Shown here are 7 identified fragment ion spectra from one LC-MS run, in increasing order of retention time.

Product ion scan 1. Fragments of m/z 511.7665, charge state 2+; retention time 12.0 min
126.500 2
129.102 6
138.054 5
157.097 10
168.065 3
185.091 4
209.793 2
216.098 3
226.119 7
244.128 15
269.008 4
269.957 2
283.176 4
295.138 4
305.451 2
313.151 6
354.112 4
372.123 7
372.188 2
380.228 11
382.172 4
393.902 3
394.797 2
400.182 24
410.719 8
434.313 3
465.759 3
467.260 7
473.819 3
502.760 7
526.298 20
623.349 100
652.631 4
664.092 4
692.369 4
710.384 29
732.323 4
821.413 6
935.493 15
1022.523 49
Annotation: 157.097 (a2), 185.091 (b2), 216.098 (internal-QS), 226.119 (y2-H2O), 244.128 (y2), 283.176 (internal-PGK), 295.138 (b3-H2O), 313.151 (b3), 372.188 (a4), 380.228 (internal-PPGK), 382.172 (b4-H2O), 400.182 (b4), 410.719 (y8-H2O^2), 502.760 (parent-H2O^2), 526.298 (y5), 623.349 (y6), 692.369 (y7-H2O), 710.384 (y7), 821.413 (y8-NH3), 935.493 (y9), 1022.523 (parent)
Candidate sequences:
- SPQSPPGKPQ (99%)
Share of listed intensity explained: 82%
Residues the ladder does not order: P6-K8, P9-Q10

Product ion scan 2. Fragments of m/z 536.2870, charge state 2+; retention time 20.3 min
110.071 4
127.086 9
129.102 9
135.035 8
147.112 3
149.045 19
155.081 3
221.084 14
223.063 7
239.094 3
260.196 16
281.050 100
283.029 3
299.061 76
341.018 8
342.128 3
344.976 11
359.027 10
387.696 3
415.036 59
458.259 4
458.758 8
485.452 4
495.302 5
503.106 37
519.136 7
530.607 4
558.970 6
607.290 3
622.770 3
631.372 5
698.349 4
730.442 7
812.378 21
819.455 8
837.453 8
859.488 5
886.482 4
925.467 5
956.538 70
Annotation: 129.102 (y1-H2O), 147.112 (y1), 260.196 (y2), 342.128 (b3), 631.372 (y5), 730.442 (y6), 812.378 (b7), 859.488 (y7), 925.467 (b8), 956.538 (y8)
Candidate sequences:
- DPEVQKDIK (99%)
Share of listed intensity explained: 25%
Residues the ladder does not order: Q5-D7

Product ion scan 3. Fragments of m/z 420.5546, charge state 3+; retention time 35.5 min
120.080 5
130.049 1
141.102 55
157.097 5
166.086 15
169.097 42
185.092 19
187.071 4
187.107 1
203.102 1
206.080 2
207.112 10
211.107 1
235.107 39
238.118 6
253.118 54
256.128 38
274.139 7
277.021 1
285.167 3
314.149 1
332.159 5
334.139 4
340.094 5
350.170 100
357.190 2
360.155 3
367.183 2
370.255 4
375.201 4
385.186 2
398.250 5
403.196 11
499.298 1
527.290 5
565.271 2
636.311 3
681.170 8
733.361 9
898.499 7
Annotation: 120.080 (immonium F), 166.086 (y1), 285.167 (b2), 367.183 (y6^2), 370.255 (a3), 398.250 (b3), 499.298 (a4), 527.290 (b4), 565.271 (y4), 636.311 (y5), 733.361 (y6)
Candidate sequences:
- RQIEPANREF (90%)
Share of listed intensity explained: 11%
Residues the ladder does not order: R1-Q2, N7-E9

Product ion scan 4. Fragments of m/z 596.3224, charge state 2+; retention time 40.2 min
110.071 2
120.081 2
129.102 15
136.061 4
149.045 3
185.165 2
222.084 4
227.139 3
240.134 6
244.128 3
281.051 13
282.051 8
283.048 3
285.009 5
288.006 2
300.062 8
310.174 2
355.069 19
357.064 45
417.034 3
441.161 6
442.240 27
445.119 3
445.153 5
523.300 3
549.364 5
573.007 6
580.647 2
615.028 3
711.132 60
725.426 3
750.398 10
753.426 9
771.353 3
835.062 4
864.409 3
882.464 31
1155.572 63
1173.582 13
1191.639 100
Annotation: 310.174 (y2), 442.240 (b4), 725.426 (a7), 750.398 (y6), 753.426 (b7), 882.464 (b8), 1191.639 (parent)
Candidate sequences:
- RVADPTLEKY (90%)
Share of listed intensity explained: 36%
Residues the ladder does not order: R1-D4, P5-L7, K9-Y10

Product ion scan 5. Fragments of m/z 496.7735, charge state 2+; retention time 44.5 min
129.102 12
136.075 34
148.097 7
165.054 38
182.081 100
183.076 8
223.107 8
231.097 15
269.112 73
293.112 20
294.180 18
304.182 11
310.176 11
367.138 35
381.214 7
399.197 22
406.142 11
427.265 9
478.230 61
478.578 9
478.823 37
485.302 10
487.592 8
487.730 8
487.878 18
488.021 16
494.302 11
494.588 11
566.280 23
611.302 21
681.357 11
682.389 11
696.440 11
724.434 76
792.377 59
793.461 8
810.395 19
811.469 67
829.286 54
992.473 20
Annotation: 136.075 (immonium Y), 182.081 (y1), 269.112 (y2), 304.182 (b6-H2O^2), 427.265 (b4), 566.280 (y5), 696.440 (a7), 724.434 (b7), 793.461 (b8-H2O), 811.469 (b8)
Candidate sequences:
- KIGQPTVSY (90%)
Share of listed intensity explained: 41%
Residues the ladder does not order: K1-Q4, P5-V7

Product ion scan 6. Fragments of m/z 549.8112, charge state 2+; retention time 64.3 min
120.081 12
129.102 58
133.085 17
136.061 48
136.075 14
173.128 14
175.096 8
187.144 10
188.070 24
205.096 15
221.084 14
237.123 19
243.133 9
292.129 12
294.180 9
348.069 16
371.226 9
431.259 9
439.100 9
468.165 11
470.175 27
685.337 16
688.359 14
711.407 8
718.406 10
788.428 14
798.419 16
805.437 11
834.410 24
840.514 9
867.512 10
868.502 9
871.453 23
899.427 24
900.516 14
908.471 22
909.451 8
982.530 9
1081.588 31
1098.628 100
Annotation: 120.081 (immonium F), 136.075 (immonium Y), 294.180 (y2), 718.406 (b6), 788.428 (b7-NH3), 805.437 (b7), 871.453 (y7)
Candidate sequences:
- KVVDIYSKF (90%)
Share of listed intensity explained: 13%
Residues the ladder does not order: K1-V2, V3-Y6, K8-F9

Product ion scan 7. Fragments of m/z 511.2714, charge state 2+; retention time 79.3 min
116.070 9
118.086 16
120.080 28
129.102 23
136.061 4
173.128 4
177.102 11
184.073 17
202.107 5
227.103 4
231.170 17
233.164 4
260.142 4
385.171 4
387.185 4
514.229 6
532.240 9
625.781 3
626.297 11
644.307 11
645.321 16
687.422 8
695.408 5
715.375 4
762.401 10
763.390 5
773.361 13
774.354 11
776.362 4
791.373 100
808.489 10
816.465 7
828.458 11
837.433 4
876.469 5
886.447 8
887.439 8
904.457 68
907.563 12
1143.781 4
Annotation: 118.086 (y1), 120.080 (immonium F), 227.103 (internal-PE), 231.170 (y2), 260.142 (b2), 385.171 (internal-PEGT), 387.185 (b7-H2O^2), 532.240 (internal-PEGTF), 626.297 (b6-H2O), 644.307 (b6), 645.321 (internal-PEGTFL), 762.401 (y7), 773.361 (b7-H2O), 774.354 (b7-NH3), 791.373 (b7), 886.447 (b8-H2O), 887.439 (b8-NH3), 904.457 (b8)
Candidate sequences:
- KMPEGTFLV (99%)
Share of listed intensity explained: 68%
Residues the ladder does not order: K1-M2, P3-T6

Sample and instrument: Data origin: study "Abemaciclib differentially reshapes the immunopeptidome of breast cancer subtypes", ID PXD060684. The material is from Homo sapiens. Sample details: strain: CAMA-1; material: cell line; health: breast adenocarcinoma (HR+); treatment: vehicle (DMSO). No digest: the peptides were measured without adding a protease. Instrument of acquisition: LTQ FT.